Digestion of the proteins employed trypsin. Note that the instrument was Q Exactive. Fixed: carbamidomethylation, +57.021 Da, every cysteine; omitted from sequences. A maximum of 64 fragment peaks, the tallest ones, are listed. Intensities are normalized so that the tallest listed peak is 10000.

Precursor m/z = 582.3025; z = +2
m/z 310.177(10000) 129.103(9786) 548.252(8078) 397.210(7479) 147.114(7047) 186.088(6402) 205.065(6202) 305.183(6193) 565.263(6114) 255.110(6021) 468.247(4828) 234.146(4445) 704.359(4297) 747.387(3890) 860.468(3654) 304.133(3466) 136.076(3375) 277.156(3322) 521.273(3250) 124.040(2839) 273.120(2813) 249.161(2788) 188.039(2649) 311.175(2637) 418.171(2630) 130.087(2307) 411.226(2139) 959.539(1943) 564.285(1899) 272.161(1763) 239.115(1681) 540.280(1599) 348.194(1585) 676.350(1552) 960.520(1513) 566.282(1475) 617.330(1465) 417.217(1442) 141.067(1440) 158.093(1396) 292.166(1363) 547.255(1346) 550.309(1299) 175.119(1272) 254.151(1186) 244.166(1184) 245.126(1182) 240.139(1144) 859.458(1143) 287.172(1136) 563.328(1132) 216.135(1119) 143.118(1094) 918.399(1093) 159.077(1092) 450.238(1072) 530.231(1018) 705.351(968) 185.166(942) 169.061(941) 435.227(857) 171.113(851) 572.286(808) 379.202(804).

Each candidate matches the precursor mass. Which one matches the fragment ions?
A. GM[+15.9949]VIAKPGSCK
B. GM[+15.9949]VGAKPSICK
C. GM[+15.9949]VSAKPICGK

Choose A, GM[+15.9949]VIAKPGSCK. Matched b and y ion counts: 9 for A, 5 for B and 5 for C.

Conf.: confident
Assignments: 147.114 y1 | 548.252 y5 | 676.350 y6 | 747.387 y7 | 860.468 y8 | 959.539 y9 | 205.065 b2 | 304.133 b3 | 417.217 b4 | 129.103 y1-18 | 130.087 y1-17 | 141.067 b2-64 | 348.194 b7-18^2+